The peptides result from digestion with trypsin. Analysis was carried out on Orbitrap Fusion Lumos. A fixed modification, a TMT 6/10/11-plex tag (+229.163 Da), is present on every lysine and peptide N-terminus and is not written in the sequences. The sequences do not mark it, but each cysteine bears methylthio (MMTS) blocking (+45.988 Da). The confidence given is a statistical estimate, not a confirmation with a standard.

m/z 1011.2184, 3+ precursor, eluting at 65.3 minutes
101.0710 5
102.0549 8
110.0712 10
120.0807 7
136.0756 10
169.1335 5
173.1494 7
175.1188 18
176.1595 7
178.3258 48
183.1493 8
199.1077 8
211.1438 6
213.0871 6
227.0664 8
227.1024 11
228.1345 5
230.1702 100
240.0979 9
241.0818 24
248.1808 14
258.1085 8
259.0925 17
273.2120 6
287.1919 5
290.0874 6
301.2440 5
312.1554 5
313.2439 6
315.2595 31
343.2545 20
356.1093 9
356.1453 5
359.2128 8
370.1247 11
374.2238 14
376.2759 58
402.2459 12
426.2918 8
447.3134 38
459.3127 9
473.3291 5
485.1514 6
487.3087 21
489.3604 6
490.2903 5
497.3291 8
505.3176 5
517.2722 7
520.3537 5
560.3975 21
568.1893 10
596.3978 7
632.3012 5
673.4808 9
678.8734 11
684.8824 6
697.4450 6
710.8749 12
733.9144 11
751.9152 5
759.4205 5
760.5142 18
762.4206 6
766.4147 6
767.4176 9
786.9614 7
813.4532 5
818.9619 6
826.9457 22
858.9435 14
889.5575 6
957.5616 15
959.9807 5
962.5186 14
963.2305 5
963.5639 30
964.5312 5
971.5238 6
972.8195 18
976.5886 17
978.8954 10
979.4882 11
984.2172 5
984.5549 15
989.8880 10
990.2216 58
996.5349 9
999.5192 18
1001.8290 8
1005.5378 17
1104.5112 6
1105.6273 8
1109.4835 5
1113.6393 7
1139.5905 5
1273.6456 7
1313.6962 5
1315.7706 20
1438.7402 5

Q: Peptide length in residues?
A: Peptide length = 21 residues.

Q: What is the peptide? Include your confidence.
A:
1. IM(+15.99)AVNKY(+79.97)GVGEPLESESLIAK, probability 99%

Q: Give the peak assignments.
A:
102.0549: immonium E
136.0756: immonium Y
230.1702: intact tag
315.2595: a(1)
343.2545: b(1)
376.2759: y(1)
426.2918: b(2)-CH4SO
447.3134: y(2)
490.2903: b(2)
497.3291: b(3)-CH4SO
560.3975: y(3)
596.3978: b(4)-CH4SO
673.4808: y(4)
760.5142: y(5)
858.9435: b(11) 2+
889.5575: y(6)
976.5886: y(7)
989.8880: precursor-CH4SO 3+
1005.5378: precursor-NH3 3+
1105.6273: y(8)
1315.7706: y(10)

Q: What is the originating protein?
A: Titin (Ttn, A2ASS6), residues 24500 to 24520.

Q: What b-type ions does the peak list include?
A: b1, b2 and b11.